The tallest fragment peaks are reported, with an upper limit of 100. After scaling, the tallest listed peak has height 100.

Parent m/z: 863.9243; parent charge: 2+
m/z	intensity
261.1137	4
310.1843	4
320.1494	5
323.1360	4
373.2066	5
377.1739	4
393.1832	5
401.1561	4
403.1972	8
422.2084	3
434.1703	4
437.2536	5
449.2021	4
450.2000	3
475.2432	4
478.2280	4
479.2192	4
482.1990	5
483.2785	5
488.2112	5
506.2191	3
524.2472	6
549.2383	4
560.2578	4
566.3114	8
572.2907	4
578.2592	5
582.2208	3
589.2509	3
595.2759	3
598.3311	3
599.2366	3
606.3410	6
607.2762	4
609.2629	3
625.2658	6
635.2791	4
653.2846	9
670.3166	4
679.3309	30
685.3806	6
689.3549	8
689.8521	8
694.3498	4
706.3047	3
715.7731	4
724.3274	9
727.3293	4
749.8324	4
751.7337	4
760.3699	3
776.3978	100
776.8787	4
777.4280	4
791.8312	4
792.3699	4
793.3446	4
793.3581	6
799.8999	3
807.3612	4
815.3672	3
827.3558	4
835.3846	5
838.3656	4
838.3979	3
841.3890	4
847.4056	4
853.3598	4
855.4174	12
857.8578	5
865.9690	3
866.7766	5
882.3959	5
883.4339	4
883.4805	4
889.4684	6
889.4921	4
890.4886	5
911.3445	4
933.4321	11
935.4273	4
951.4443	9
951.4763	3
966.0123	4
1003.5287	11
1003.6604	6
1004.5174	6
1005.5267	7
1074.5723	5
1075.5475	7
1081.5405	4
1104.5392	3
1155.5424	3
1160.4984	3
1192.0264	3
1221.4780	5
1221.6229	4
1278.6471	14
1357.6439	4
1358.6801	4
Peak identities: y3 (437.2536), b4 (449.2021), a5 (478.2280), b5-H2O (488.2112), b5 (506.2191), b6-H2O (635.2791), b6 (653.2846), y12^2 (689.3549), y12^2 isotope (689.8521), b7-H2O (706.3047), b7 (724.3274), y6 (776.3978), b8 (838.3656), precursor-NH3^2 (855.4174), y7 (889.4921), b9-H2O (933.4321), b9 (951.4443), y8 (1003.5287), y9 (1074.5723), y10 (1221.6229), y11 (1278.6471)
Sequence: EGYVGFANLPNQVYR, 0.99
Mass error: -7.8 ppm | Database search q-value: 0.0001 | Specificity: one end was not made by the enzyme | Order not fixed by the main ion series: E1-Y3, P10-Q12, V13-R15

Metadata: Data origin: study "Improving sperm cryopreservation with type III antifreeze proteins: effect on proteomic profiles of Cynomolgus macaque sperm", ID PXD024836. Proteins were digested with trypsin. Measurements were performed with timsTOF Pro as the instrument.